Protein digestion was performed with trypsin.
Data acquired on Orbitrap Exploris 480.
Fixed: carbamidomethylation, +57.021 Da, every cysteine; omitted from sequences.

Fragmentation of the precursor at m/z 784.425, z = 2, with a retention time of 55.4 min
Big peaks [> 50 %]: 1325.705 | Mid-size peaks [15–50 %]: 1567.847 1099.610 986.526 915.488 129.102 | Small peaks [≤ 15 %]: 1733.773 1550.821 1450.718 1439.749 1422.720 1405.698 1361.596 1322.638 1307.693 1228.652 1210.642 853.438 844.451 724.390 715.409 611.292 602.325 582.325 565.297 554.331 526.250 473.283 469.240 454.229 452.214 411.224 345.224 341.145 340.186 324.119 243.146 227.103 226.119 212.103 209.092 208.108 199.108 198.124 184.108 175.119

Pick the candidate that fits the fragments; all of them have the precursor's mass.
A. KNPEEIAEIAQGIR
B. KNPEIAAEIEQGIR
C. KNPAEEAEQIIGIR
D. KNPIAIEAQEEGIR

B, peptide KNPEIAAEIEQGIR. The number of matched b and y ions is 9 for A, 16 for B, 6 for C and 6 for D.

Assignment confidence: very strong
Interpreted peaks: 175.119 = y1; 345.224 = y3; 473.283 = y4; 602.325 = y5; 715.409 = y6; 844.451 = y7; 915.488 = y8; 986.526 = y9; 1099.610 = y10; 1228.652 = y11; 1325.705 = y12; 1439.749 = y13; 243.146 = b2; 469.240 = b4; 582.325 = b5; 853.438 = b8; 1210.642 = y11-H2O; 1307.693 = y12-H2O; 1422.720 = y13-NH3; 226.119 = b2-NH3; 452.214 = b4-NH3; 565.297 = b5-NH3; 554.331 = a5; 1567.847 = parent; 184.108 = int(NP-CO); 199.108 = int(PE-CO); 209.092 = int(PE-H2O); 212.103 = int(NP); 227.103 = int(PE); 340.186 = int(PEI); 341.145 = int(NPE); 411.224 = int(PEIA); 454.229 = int(NPEI)